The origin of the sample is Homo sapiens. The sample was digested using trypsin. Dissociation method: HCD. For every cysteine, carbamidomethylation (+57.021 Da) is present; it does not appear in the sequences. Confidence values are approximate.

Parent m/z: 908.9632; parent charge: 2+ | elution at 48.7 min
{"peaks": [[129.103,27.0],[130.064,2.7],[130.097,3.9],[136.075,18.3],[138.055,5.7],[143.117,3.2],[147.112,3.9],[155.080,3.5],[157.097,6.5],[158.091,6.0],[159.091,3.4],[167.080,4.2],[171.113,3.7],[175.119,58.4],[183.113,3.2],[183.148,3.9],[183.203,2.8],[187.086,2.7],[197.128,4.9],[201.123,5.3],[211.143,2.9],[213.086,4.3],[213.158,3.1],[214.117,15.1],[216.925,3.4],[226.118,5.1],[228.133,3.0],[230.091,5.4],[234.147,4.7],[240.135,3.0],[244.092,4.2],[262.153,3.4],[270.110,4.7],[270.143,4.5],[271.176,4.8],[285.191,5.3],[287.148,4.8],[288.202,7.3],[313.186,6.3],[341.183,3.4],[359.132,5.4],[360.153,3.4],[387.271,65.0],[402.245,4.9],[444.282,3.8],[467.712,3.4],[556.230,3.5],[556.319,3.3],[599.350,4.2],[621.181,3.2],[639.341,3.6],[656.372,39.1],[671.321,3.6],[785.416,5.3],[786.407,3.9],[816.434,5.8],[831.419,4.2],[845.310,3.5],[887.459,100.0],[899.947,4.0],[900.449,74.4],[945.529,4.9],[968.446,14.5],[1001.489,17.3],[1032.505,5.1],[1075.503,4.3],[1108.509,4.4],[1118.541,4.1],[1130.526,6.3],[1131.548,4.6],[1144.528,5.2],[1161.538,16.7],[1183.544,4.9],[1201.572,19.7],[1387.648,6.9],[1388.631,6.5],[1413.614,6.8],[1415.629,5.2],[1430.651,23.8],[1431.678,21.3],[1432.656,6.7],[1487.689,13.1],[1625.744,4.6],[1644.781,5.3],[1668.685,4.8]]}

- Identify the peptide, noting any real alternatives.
  (carb)-LGVFRAESEEGPDVLR
Certainty: confident
Other candidates: none close

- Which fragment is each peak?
  175.119	y1+
288.202	y2+
387.271	y3+
599.350	y5+
656.372	y6+
785.416	y7+
1001.489	y9+
1130.526	y10+
1201.572	y11+
157.097	b1+
214.117	b2+
313.186	b3+
816.434	b7+
1032.505	b9+
1161.538	b10+
1430.651	b13+
158.091	y1-NH3+
271.176	y2-NH3+
639.341	y6-NH3+
1183.544	y11-H2O+
1487.689	y13-NH3+
1144.528	b10-NH3+
1413.614	b13-NH3+
129.103	a1+
285.191	a3+
899.947	parent-H2O++
900.449	parent-NH3++
155.080	int. GP
213.086	int. PD
213.158	int. VL

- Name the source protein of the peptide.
  Protein transport protein Sec23B (SEC23B, Q15437), residues 531 to 546.

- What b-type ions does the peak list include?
  b1, b2, b3, b7, b9, b10 and b13.

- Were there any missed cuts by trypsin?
  Number missed: 1, directly after R5.

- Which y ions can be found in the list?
  y1, y2, y3, y5, y6, y7, y9, y10 and y11.